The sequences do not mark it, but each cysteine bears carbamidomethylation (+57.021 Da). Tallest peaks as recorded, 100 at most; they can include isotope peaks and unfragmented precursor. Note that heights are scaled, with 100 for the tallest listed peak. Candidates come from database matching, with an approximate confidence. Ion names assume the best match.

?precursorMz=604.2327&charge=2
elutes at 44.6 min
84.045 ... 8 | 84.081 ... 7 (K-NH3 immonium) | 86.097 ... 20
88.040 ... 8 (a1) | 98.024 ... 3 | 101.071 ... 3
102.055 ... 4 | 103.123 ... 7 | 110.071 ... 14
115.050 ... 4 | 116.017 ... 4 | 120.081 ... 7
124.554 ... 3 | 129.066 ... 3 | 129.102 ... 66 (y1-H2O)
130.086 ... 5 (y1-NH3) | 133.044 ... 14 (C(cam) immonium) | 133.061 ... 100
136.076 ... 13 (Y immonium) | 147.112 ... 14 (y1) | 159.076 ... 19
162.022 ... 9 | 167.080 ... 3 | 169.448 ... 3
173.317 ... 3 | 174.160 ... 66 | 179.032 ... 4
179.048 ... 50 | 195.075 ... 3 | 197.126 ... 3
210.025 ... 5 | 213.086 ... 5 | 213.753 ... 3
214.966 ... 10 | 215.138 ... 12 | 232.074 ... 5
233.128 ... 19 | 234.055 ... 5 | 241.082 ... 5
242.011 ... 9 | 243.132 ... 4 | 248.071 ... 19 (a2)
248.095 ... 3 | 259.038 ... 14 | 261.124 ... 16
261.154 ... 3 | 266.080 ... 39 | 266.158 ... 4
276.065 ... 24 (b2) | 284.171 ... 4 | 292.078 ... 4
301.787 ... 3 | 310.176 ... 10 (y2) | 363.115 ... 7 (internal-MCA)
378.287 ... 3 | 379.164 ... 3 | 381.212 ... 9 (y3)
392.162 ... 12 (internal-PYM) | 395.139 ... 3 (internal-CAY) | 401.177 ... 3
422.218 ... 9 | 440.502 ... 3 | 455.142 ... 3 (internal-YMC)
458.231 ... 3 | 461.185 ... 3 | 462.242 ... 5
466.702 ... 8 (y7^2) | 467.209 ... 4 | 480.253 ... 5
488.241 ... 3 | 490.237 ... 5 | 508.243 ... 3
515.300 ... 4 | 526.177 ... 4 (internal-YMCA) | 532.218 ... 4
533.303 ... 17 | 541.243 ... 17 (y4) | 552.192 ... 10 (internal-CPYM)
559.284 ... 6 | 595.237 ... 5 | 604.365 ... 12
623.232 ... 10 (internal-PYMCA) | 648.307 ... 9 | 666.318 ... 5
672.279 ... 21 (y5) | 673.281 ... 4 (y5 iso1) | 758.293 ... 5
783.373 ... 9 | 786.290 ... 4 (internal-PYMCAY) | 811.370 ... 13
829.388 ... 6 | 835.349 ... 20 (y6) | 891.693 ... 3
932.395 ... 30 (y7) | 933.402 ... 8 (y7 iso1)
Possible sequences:
1) DCPYMCAYK - 99%
Modifications: only the fixed ones; Calculated monoisotopic mass: 1206.4508 Da; Cleavages seen: 7 of 8; Neutral mass: 1206.451 Da

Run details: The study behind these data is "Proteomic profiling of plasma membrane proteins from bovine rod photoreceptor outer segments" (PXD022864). Species in the dataset: Bos taurus and Mus musculus. Sample details: material: retina serial section; section number: 1. Enzyme used for proteolysis: trypsin. Data were collected with HCD fragmentation on Q Exactive HF.